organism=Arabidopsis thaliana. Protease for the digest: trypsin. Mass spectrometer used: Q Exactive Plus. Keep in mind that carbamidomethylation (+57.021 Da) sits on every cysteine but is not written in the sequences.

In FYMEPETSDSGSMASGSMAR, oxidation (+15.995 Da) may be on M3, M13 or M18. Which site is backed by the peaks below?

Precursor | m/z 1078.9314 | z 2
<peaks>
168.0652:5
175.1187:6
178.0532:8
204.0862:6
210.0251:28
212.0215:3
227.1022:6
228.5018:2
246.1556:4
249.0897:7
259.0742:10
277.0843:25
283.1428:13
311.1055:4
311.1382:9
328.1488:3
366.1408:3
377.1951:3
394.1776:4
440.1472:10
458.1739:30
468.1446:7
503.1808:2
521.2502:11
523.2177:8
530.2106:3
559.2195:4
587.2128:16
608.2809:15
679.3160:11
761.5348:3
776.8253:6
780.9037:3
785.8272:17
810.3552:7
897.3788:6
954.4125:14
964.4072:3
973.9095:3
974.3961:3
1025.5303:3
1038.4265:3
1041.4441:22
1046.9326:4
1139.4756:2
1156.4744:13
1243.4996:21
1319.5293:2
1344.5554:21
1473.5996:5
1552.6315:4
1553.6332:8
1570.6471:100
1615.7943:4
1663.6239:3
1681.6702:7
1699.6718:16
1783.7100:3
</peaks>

The site is M3: FYM[+15.9949]EPETSDSGSMASGSMAR. M3 fits b3 at 458.1739, y11 at 1041.4441 and y16 at 1570.6471; the alternative, M13, fails to. With the modification on M3 there is a fit to b3 at 458.1739, y11 at 1041.4441 and y16 at 1570.6471; with it on M18 there is not.

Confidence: 99%
Assigned peaks:
y1: 175.1187
int. EP: 227.1022
y2: 246.1556
int. M[+15.9949]E-CO: 249.0897
int. M[+15.9949]E-H2O: 259.0742
int. M[+15.9949]E: 277.0843
a2: 283.1428
int. YM[+15.9949]: 311.1055
b2: 311.1382
int. PET: 328.1488
y3: 377.1951
b3-CH4SO: 394.1776
int. YM[+15.9949]E: 440.1472
b3: 458.1739
int. M[+15.9949]EPE: 503.1808
y5: 521.2502
b4-CH4SO: 523.2177
int. PETSD: 530.2106
a4: 559.2195
b4: 587.2128
y6: 608.2809
y7: 679.3160
y16-H2O^2: 776.8253
y16^2: 785.8272
y8: 810.3552
y9: 897.3788
y10: 954.4125
y11: 1041.4441
p-CH4SO^2: 1046.9326
y12: 1156.4744
y13: 1243.4996
y14: 1344.5554
y15: 1473.5996
y16-H2O: 1552.6315
y16-NH3: 1553.6332
y16: 1570.6471
y17-H2O: 1681.6702
y17: 1699.6718